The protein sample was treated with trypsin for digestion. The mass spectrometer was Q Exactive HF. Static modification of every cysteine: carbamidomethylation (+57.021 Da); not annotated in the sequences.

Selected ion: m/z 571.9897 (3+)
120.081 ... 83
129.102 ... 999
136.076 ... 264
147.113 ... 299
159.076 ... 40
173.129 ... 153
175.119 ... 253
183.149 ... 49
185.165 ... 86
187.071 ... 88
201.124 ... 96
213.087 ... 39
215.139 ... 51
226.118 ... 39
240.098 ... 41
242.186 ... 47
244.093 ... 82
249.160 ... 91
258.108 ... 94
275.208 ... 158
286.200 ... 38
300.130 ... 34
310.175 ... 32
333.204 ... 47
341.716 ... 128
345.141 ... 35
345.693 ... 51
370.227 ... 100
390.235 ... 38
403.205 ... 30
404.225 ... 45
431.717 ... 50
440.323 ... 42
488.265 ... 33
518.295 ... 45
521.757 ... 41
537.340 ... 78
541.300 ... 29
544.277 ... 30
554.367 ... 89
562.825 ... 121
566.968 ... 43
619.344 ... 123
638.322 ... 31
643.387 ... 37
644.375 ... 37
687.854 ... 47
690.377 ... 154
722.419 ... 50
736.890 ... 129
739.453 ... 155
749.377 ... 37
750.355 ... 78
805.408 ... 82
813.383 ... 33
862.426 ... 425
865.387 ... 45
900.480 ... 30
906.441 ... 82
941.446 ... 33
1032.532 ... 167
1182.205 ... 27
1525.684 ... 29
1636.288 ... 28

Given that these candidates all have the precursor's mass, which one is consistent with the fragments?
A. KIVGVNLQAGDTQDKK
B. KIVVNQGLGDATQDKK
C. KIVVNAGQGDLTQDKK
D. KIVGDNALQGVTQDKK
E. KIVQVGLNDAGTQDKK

Best fit: B
Matched b and y fragment ions: 10 for A, 21 for B, 12 for C, 8 for D and 10 for E.

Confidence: confident
Fragment ions:
129.102 → y1-H2O
147.113 → y1
159.076 → int. DA-CO
187.071 → int. DA
242.186 → b2
244.093 → int. QD
275.208 → y2
300.130 → int. NQG
310.175 → y5²⁺
333.204 → b6-NH3²⁺
341.716 → b6²⁺
345.141 → int. TQD
345.693 → y6²⁺
370.227 → b7²⁺
390.235 → y3
403.205 → y7²⁺
431.717 → y8²⁺
440.323 → b4
488.265 → y9²⁺
518.295 → y4
537.340 → b5-NH3
554.367 → b5
619.344 → y5
690.377 → y6
722.419 → b7-NH3
736.890 → y14²⁺
739.453 → b7
805.408 → y7
862.426 → y8
1032.532 → y10